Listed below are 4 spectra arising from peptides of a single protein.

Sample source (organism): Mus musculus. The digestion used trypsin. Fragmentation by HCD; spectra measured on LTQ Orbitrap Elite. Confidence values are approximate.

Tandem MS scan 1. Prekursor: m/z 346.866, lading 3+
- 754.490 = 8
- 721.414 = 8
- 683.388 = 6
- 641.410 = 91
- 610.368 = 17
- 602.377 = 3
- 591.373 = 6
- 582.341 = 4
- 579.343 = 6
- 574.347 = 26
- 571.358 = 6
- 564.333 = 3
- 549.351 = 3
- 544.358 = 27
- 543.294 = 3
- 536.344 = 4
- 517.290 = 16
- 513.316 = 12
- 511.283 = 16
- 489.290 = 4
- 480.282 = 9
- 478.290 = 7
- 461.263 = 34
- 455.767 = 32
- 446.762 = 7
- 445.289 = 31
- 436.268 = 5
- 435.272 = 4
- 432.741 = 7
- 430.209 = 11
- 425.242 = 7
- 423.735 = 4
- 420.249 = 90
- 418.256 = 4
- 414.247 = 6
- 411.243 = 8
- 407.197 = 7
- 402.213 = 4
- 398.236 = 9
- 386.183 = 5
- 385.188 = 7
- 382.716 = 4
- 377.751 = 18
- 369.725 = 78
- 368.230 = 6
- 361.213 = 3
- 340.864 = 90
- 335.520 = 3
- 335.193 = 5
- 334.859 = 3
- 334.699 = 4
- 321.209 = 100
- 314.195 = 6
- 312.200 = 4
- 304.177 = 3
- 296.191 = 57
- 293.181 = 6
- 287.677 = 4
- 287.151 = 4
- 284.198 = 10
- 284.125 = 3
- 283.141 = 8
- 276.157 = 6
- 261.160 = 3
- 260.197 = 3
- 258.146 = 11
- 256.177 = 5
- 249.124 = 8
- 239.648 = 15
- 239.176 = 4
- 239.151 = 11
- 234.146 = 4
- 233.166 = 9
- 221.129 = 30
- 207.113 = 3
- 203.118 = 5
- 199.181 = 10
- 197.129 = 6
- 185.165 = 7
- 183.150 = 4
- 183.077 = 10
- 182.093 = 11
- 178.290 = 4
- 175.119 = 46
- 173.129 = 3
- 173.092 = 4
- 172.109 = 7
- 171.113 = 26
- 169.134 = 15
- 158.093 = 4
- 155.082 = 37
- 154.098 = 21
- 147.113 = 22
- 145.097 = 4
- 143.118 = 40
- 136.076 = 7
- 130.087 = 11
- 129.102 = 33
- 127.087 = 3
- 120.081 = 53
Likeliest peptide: QATFLFRR 99%
Marked peaks:
* 120.081 = Imm-F
* 145.097 = AT-CO internal
* 155.082 = AT-H2O internal
* 158.093 = y1-NH3
* 172.109 = a2
* 173.092 = AT internal
* 175.119 = y1
* 182.093 = b2-H2O
* 183.077 = b2-NH3
* 221.129 = TF-CO internal
* 233.166 = FL-CO internal
* 239.648 = y3++
* 249.124 = TF internal
* 261.160 = FL internal
* 283.141 = b3-H2O
* 284.125 = b3-NH3
* 287.677 = y4-NH3++
* 296.191 = y4++
* 304.177 = FR internal
* 314.195 = y2-NH3
* 340.864 = prec-H2O+++
* 361.213 = y5-NH3++
* 369.725 = y5++
* 411.243 = y6-H2O++
* 420.249 = y6++
* 423.735 = b7-H2O++
* 430.209 = b4-H2O
* 432.741 = b7++
* 446.762 = y7-H2O++
* 455.767 = y7++
* 461.263 = y3-NH3
* 478.290 = y3
* 543.294 = b5-H2O
* 564.333 = FLFR internal
* 574.347 = y4-NH3
* 591.373 = y4
* 721.414 = y5-NH3

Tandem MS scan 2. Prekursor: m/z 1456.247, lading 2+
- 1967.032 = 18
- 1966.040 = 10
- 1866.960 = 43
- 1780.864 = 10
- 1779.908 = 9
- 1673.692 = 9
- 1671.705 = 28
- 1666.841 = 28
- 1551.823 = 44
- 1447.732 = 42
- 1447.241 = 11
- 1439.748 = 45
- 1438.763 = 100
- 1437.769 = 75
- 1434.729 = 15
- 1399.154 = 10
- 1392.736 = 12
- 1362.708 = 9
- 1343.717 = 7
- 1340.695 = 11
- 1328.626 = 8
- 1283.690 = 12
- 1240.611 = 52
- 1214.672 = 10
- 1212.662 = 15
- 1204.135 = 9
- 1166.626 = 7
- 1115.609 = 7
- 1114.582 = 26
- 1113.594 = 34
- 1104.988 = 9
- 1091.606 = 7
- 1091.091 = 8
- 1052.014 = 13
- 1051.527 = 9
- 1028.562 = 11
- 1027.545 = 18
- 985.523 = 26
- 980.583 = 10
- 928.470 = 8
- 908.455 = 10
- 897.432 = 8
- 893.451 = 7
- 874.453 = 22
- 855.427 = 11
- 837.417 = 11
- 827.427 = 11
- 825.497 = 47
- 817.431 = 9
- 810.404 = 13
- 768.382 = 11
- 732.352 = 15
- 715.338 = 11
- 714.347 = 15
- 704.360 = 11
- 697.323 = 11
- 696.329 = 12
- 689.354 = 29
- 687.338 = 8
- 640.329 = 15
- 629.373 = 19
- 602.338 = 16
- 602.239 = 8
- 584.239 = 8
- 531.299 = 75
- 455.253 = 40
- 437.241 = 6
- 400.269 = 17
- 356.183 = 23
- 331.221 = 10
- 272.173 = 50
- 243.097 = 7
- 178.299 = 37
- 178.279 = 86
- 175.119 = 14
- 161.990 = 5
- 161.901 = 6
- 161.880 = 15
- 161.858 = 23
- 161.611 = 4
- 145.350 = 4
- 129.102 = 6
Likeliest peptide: TSTTNGGILTVSIDNPGAVQC[Carbamidomethyl]PVTQKPR 99%
Marked peaks:
* 175.119 = y1
* 272.173 = y2
* 400.269 = y3
* 602.239 = b7-NH3
* 629.373 = y5
* 704.360 = a8
* 714.347 = b8-H2O
* 715.338 = b8-NH3
* 732.352 = b8
* 825.497 = y7
* 827.427 = b9-H2O
* 928.470 = b10-H2O
* 985.523 = y8
* 1027.545 = b11-H2O
* 1113.594 = y9
* 1114.582 = b12-H2O
* 1166.626 = y22-H2O++
* 1204.135 = y23++
* 1212.662 = y10
* 1283.690 = y11
* 1340.695 = y12
* 1437.769 = y13
* 1438.763 = y13 isotope
* 1447.241 = prec-H2O++
* 1447.732 = prec-NH3++
* 1551.823 = y14
* 1666.841 = y15
* 1779.908 = y16
* 1866.960 = y17
* 1966.040 = y18
* 1967.032 = y18 isotope

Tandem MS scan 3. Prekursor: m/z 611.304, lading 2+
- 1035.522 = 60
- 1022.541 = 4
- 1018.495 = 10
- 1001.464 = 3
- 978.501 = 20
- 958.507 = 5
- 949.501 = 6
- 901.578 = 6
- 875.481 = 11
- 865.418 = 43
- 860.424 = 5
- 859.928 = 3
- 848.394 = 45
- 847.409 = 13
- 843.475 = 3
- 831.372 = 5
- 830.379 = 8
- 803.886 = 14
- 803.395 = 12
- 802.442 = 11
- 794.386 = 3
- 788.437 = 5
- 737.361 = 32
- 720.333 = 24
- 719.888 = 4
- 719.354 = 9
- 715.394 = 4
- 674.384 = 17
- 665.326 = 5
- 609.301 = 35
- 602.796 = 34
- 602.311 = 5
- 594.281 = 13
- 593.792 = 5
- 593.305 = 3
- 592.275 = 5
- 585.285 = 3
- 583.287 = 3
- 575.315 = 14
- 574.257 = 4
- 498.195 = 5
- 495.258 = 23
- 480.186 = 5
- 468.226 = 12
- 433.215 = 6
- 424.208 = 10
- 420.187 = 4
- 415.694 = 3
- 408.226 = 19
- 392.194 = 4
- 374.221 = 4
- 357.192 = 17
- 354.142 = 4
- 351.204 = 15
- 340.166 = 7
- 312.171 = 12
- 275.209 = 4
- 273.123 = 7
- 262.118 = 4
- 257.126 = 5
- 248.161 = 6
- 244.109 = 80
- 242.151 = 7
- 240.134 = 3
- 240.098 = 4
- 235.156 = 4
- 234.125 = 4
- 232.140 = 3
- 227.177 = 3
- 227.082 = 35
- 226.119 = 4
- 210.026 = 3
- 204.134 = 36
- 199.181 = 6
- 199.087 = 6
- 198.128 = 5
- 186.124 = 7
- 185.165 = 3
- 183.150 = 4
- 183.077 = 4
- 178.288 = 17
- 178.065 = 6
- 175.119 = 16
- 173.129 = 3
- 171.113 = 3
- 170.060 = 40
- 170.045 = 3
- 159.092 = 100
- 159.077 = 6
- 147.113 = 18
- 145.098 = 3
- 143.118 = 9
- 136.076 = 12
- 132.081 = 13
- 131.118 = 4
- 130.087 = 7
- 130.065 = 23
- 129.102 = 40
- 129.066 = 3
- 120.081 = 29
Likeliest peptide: WGIQQNSGFGK 99%
Marked peaks:
* 120.081 = Imm-F
* 129.102 = y1-H2O
* 130.087 = y1-NH3
* 143.118 = GI-CO internal
* 147.113 = y1
* 159.092 = Imm-W
* 171.113 = GI internal
* 186.124 = y2-H2O
* 204.134 = y2
* 242.151 = IQ internal
* 244.109 = b2
* 257.126 = QQ internal
* 262.118 = GFG internal
* 351.204 = y3
* 357.192 = b3
* 408.226 = y4
* 424.208 = y8-H2O++
* 433.215 = y8++
* 468.226 = b4-NH3
* 495.258 = y5
* 592.275 = y6-NH3
* 602.796 = prec-NH3++
* 609.301 = y6
* 719.354 = y7-H2O
* 720.333 = y7-NH3
* 737.361 = y7
* 847.409 = y8-H2O
* 848.394 = y8-NH3
* 865.418 = y8
* 978.501 = y9
* 1018.495 = y10-NH3
* 1035.522 = y10
Probable second peptide in the scan: TGNFQVTELGR, charge 2, m/z 611.31; its peaks: b2 159.077, y1 175.119, y2 232.140, b3 273.123, b4 420.187, y5 575.315, y6 674.384, y7 802.442

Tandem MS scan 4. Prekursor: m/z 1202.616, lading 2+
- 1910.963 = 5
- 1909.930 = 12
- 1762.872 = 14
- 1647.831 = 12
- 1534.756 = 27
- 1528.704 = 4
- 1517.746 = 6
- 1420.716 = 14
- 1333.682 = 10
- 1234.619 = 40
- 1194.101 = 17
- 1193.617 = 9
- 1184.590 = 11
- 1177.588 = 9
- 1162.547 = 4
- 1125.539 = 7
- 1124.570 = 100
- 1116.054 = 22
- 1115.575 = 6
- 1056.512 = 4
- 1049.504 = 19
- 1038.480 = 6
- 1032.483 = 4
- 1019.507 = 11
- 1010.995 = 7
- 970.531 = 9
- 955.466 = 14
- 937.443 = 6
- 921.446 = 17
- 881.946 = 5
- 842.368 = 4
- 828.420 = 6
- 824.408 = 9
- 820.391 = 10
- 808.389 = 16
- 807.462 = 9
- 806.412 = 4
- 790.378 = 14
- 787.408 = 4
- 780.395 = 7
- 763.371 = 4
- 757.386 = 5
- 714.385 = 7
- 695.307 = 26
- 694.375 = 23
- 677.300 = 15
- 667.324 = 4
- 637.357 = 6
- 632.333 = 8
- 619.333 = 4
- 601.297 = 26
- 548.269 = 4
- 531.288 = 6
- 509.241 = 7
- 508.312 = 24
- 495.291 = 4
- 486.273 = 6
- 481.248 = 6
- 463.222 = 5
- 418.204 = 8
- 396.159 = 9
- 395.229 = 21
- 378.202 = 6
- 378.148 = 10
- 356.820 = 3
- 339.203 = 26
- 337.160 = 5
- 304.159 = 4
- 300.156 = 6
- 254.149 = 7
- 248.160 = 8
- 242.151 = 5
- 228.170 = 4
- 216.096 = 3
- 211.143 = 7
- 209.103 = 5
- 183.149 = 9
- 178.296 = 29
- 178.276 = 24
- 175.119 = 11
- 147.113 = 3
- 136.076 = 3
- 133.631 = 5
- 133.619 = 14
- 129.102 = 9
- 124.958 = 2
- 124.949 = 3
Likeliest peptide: GVPLQFDINSVGKQTGMTLNER 99%
Marked peaks:
* 129.102 = a2
* 175.119 = y1
* 183.149 = PL-CO internal
* 211.143 = PL internal
* 242.151 = LQ internal
* 254.149 = b3
* 304.159 = y2
* 339.203 = PLQ internal
* 418.204 = y3
* 486.273 = PLQF internal
* 495.291 = b5
* 531.288 = y4
* 601.297 = PLQFD internal
* 632.333 = y5
* 757.386 = b7
* 763.371 = y6
* 820.391 = y7
* 881.946 = y16++
* 921.446 = y8
* 955.466 = y17++
* 1010.995 = y18-NH3++
* 1019.507 = y18++
* 1032.483 = y9-NH3
* 1049.504 = y9
* 1115.575 = b21++
* 1116.054 = y20-NH3++
* 1124.570 = y20++
* 1177.588 = y10
* 1193.617 = prec-H2O++
* 1194.101 = prec-NH3++
* 1234.619 = y11
* 1333.682 = y12
* 1420.716 = y13
* 1517.746 = y14-NH3
* 1534.756 = y14
* 1647.831 = y15
* 1762.872 = y16
* 1909.930 = y17

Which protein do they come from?
UAP56-interacting factor (Fyttd1, Q91Z49).

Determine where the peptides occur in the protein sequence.
WGIQQNSGFGK (71-81), QATFLFRR (187-194), TSTTNGGILTVSIDNPGAVQCPVTQKPR (221-248), GVPLQFDINSVGKQTGMTLNER (272-293).

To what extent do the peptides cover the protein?
The peptides cover 69 of the 317 residues, i.e. 22%.